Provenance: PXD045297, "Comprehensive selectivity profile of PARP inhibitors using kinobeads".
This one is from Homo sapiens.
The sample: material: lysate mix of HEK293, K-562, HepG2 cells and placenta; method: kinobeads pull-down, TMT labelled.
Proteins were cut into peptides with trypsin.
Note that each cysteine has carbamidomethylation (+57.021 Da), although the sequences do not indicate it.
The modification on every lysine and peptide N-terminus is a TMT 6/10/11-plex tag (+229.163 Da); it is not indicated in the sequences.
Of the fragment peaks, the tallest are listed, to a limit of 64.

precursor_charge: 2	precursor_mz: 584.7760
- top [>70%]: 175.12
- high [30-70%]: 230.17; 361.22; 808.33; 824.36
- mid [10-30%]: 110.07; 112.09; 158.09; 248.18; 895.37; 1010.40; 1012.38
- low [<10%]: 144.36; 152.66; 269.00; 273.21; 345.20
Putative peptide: N(deam)CTSDSVR (0.98)
PTMs: deamidation on N1; Formula: C42[13C]4H78N13[15N]O19S; Mass error: -1.6 ppm; Bond coverage: 4 of 7; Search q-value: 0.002; Observed mass: 1167.537 Da
Peak assignments:
imm R-17	112.09
y1-17	158.09
y1	175.12
cleaved tag	230.17
b1	345.20
y3	361.22
b5	808.33
y7	824.36
b6	895.37